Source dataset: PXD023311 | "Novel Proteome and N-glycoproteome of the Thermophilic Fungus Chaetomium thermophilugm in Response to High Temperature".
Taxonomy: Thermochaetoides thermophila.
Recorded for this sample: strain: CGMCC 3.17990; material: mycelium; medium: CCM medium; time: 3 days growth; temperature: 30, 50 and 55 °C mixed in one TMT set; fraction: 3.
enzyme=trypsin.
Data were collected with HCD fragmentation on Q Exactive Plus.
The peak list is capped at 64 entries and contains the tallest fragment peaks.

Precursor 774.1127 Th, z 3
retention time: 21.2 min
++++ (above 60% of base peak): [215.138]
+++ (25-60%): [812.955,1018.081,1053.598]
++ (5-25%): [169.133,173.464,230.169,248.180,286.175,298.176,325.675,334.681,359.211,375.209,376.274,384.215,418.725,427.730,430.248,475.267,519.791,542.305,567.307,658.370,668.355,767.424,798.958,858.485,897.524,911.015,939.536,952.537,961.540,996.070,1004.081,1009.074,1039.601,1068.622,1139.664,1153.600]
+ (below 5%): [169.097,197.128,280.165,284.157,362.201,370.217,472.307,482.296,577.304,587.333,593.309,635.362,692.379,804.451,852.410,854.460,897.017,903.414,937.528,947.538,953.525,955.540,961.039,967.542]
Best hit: [TMT6plex]-EAHTVSIADNK[TMT6plex]PVTLAPV
Probability: 99%
Modified residues: a TMT 6/10/11-plex tag on the N-terminus and a TMT 6/10/11-plex tag on K11
Precursor error: -1.8 ppm
Explained intensity: 74%
Cleavages seen: 14 of 17
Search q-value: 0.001
Protein match: 60S ribosomal protein l21-like protein (CTHT_0011760, G0S0Z3)
Termini: one end was not made by the enzyme
Order not shown by the fragments: N10-K11, P12-V13, P17-V18
Interpreted peaks: 215.138 y2; 286.175 y3; 359.211 b1; 430.248 b2; 567.307 b3; 284.157 b3^2; 668.355 b4; 334.681 b4^2; 767.424 b5; 384.215 b5^2; 854.460 b6; 427.730 b6^2; 967.542 b7; 519.791 b8^2; 1153.600 b9; 577.304 b9^2; 812.955 b11^2; 911.015 b13^2; 961.540 b14^2; 1018.081 b15^2; 1053.598 b16^2; 197.128 y2-18; 482.296 y5-18; 937.528 y16-17^2; 325.675 b4-18^2; 375.209 b5-18^2; 418.725 b6-18^2; 475.267 b7-18^2; 952.537 b14-18^2; 1009.074 b15-18^2; 169.097 int AP; 280.165 int PVT-18; 298.176 int PVT; 472.307 int NK[TMT6plex]; 587.333 int DNK[TMT6plex]; 658.370 int ADNK[TMT6plex]; 230.169 tag ion